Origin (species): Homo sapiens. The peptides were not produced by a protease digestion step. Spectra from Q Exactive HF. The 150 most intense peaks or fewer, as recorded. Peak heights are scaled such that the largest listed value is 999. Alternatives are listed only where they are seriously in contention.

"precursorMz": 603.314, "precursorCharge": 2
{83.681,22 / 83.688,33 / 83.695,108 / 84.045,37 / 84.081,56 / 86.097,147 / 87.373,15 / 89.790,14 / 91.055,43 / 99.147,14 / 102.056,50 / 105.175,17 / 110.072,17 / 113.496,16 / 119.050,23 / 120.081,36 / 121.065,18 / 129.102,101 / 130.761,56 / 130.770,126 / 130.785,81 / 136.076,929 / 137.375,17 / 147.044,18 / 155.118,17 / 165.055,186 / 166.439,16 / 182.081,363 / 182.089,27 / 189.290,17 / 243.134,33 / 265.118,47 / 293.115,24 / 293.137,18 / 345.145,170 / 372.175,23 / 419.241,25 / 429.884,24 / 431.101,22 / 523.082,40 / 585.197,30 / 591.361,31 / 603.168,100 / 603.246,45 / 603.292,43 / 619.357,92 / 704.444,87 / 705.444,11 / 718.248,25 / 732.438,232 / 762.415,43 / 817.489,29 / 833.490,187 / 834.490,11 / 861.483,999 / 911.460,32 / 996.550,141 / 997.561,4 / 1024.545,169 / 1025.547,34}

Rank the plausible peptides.
VYRTVIEYY (99%)

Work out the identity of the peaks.
182.081 y1, 345.145 y2, 419.241 b3, 619.357 b5, 732.438 b6, 861.483 b7, 1024.545 b8, 591.361 a5, 704.444 a6, 833.490 a7, 996.550 a8, 243.134 int. IE, 265.118 int. EY-CO, 293.115 int. EY, 84.045 immonium E-H2O, 86.097 immonium L/I, 102.056 immonium E, 136.076 immonium Y, 705.444 a6 13C, 834.490 a7 13C, 997.561 a8 13C, 1025.547 b8 13C

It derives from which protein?
N-alpha-acetyltransferase 20 (NAA20, P61599), residues 130 to 138.